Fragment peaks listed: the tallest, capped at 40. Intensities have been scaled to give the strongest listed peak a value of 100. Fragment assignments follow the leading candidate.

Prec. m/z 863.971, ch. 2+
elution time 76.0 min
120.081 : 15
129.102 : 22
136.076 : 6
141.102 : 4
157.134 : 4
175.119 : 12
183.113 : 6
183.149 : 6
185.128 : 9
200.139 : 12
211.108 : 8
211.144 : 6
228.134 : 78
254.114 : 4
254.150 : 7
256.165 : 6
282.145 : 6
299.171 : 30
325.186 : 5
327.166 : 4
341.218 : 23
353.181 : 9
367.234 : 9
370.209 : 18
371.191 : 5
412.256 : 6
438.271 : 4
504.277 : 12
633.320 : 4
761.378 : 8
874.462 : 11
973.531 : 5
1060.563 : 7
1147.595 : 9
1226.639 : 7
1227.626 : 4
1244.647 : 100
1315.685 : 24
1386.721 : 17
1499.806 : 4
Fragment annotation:
  1244.647 y11+
  228.134 b2+
  299.171 int. NLA
  1315.685 y12+
  341.218 b3+
  370.209 int. NLAA
  1386.721 y13+
  175.119 y1+
  504.277 y4+
  200.139 a2+
  874.462 y7+
  353.181 int. IQE-H2O
  1147.595 y10+
  185.128 int. LA
  211.108 b2-NH3+
  761.378 y6+
  1060.563 y9+
  1226.639 y11-H2O+
  256.165 int. LAA
  412.256 b4+
  371.191 int. IQE
  973.531 y8+
  633.320 y5+
  1227.626 y11-NH3+
  157.134 int. LA-CO
  1499.806 y14+
  327.166 int. AAPS
Proposed sequence: INLAAPSSVIQESLER, 99%
Modified residues: none; Molecular formula: C74H127N21O26; Calculated monoisotopic mass: 1725.9261 Da; Explained intensity: 81%; Bond coverage: 12 of 15; Protein: cysteine-S-conjugate beta-lyase (TDE_1669, Q73M41); Residues: 370-385; Species: Treponema denticola; Observed mass: 1725.927 Da; Stretches of unproven order: I1-N2, S13-E15

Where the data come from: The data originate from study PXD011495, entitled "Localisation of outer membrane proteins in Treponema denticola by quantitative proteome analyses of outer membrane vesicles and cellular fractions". Organism: Treponema denticola ATCC 35405. Recorded for this sample: strain: ATCC 35405. Digest: trypsin. Instrument used: Q Exactive.